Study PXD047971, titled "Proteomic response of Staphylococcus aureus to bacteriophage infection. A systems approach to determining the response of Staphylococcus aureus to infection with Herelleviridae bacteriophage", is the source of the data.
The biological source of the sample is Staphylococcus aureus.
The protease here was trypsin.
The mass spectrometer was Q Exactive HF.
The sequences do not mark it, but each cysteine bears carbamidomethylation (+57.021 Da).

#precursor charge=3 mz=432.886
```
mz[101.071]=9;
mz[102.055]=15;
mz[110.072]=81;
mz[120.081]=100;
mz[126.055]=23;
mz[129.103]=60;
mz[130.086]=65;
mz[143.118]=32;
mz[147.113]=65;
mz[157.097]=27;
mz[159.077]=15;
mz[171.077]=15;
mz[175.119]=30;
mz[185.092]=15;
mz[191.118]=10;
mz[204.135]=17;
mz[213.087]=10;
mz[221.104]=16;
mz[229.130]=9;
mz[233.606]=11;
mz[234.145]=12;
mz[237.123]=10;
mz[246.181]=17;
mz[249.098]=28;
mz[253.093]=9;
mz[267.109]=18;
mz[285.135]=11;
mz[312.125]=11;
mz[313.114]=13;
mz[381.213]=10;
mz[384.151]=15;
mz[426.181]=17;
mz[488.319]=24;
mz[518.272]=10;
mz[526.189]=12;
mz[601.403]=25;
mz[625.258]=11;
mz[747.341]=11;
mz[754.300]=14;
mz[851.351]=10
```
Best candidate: SPDSGHEVELVK [90%]
Modifications: none | Explained intensity: 38% | Bond coverage: 3 of 11 | Protein: Methionine--tRNA ligase (metG, P67578) | Protein positions: 155-166
Identified fragments:
```
mz[101.071]=9 <?>;
mz[102.055]=15 <Imm-E>;
mz[110.072]=81 <Imm-H>;
mz[120.081]=100 <?>;
mz[126.055]=23 <?>;
mz[129.103]=60 <y1-H2O>;
mz[130.086]=65 <y1-NH3>;
mz[143.118]=32 <?>;
mz[147.113]=65 <y1>;
mz[157.097]=27 <a2>;
mz[159.077]=15 <?>;
mz[171.077]=15 <?>;
mz[175.119]=30 <?>;
mz[185.092]=15 <b2>;
mz[191.118]=10 <?>;
mz[204.135]=17 <?>;
mz[213.087]=10 <?>;
mz[221.104]=16 <?>;
mz[229.130]=9 <?>;
mz[233.606]=11 <?>;
mz[234.145]=12 <?>;
mz[237.123]=10 <?>;
mz[246.181]=17 <y2>;
mz[249.098]=28 <?>;
mz[253.093]=9 <?>;
mz[267.109]=18 <?>;
mz[285.135]=11 <?>;
mz[312.125]=11 <?>;
mz[313.114]=13 <?>;
mz[381.213]=10 <?>;
mz[384.151]=15 <?>;
mz[426.181]=17 <?>;
mz[488.319]=24 <?>;
mz[518.272]=10 <?>;
mz[526.189]=12 <?>;
mz[601.403]=25 <?>;
mz[625.258]=11 <?>;
mz[747.341]=11 <?>;
mz[754.300]=14 <?>;
mz[851.351]=10 <?>
```